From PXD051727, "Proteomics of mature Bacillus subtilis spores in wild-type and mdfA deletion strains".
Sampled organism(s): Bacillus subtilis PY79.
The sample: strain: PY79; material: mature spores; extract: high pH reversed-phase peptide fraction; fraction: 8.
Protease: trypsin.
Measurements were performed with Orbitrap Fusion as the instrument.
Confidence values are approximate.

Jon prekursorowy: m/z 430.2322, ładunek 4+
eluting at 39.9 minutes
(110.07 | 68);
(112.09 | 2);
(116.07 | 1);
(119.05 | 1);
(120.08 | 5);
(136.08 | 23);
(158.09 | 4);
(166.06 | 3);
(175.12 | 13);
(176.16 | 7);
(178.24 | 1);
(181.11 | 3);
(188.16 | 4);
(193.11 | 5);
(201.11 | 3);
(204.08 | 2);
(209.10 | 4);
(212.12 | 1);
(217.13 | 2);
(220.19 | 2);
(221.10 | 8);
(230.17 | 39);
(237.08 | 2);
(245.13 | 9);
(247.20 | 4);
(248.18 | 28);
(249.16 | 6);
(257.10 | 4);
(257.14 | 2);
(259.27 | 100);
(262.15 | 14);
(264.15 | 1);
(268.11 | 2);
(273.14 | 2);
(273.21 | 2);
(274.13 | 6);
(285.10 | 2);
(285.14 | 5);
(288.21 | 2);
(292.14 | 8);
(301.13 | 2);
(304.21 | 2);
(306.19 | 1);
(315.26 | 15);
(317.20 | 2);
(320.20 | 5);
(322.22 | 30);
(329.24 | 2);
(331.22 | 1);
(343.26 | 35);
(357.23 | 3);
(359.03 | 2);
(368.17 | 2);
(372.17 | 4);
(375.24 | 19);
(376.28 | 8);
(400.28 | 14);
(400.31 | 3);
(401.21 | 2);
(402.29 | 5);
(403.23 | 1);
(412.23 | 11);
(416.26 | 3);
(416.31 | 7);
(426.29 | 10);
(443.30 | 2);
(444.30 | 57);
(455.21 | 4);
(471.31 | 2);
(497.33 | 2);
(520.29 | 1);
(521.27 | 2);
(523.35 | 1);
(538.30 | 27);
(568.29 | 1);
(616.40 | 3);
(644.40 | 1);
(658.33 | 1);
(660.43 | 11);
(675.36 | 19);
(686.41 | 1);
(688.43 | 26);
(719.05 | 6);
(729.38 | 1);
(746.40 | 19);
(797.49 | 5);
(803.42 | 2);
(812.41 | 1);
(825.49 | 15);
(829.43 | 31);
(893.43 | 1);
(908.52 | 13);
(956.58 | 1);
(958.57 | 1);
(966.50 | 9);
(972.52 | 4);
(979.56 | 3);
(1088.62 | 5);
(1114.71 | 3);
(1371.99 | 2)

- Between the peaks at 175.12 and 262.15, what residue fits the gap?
  Subtraction gives 87.03, which matches the residue mass of serine (S) (87.03).

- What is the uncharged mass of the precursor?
  Neutral mass = 4 × (m/z − 1.00728) = 1716.900 Da.

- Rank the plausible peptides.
  [TMT6plex]-LTPFHM[Oxidation]AHYISR (confidence 0.99)

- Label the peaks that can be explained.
  - 175.12: y(1)+
- 262.15: y(2)+
- 375.24: y(3)+
- 538.30: y(4)+
- 675.36: y(5)+
- 746.40: y(6)+
- 893.43: y(7)+
- 343.26: b(1)+
- 444.30: b(2)+
- 688.43: b(4)+
- 825.49: b(5)+
- 972.52: b(6)+
- 158.09: y(1)-NH3+
- 245.13: y(2)-NH3+
- 357.23: y(3)-H2O+
- 520.29: y(4)-H2O+
- 521.27: y(4)-NH3+
- 658.33: y(5)-NH3+
- 729.38: y(6)-NH3+
- 829.43: y(7)-CH4SO+
- 966.50: y(8)-CH4SO+
- 426.29: b(2)-H2O+
- 523.35: b(3)-H2O+
- 908.52: b(6)-CH4SO+
- 979.56: b(7)-CH4SO+
- 315.26: a(1)+
- 416.31: a(2)+
- 660.43: a(4)+
- 797.49: a(5)+
- 181.11: int(AH-CO)
- 209.10: int(AH)
- 257.14: int(FH-CO)
- 273.14: int(HY-CO)
- 285.10: int(HM[Oxidation])
- 285.14: int(FH)
- 301.13: int(HY)
- 372.17: int(AHY)
- 110.07: imm H
- 112.09: imm R-NH3
- 120.08: imm F
- 136.08: imm Y
- 230.17: cleaved tag

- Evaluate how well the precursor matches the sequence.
  The calculated m/z is 430.2316, so the error is +1.4 ppm.